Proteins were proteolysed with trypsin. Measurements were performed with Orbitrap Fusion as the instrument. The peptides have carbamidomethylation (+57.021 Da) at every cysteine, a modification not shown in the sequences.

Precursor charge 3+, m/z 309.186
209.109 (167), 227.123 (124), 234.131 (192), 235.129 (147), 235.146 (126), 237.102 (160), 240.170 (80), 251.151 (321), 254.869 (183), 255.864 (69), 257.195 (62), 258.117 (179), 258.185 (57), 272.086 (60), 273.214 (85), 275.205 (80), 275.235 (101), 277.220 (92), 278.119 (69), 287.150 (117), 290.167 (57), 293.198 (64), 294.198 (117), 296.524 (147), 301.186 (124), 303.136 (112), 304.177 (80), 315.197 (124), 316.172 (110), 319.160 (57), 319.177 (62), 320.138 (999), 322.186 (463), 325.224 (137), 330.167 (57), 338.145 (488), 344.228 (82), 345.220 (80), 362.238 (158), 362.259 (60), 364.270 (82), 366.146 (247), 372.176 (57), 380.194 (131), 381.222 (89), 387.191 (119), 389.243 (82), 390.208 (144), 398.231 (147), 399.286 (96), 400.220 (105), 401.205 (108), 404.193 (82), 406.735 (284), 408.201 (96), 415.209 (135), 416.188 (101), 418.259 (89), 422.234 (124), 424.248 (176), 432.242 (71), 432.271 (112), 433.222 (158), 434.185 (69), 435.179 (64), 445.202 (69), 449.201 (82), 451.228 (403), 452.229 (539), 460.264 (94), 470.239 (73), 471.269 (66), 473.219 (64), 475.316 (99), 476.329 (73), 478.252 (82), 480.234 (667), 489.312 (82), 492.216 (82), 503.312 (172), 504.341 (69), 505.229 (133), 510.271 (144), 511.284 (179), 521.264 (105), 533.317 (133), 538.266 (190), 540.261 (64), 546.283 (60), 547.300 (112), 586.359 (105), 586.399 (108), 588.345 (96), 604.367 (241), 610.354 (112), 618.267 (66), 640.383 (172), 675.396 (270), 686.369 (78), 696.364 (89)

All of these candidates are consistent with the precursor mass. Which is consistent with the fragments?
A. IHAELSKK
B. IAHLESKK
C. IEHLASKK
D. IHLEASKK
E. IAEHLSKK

A, which is IHAELSKK.

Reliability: 0.99
Labelled peaks:
  275.205 y2+
  362.238 y3+
  475.316 y4+
  604.367 y5+
  675.396 y6+
  406.735 y7++
  251.151 b2+
  322.186 b3+
  451.228 b4+
  257.195 y2-H2O+
  258.185 y2-NH3+
  344.228 y3-H2O+
  586.359 y5-H2O+
  304.177 b3-H2O+
  433.222 b4-H2O+
  381.222 b7-H2O++
  294.198 a3+
  330.167 ELS internal
  338.145 HAE internal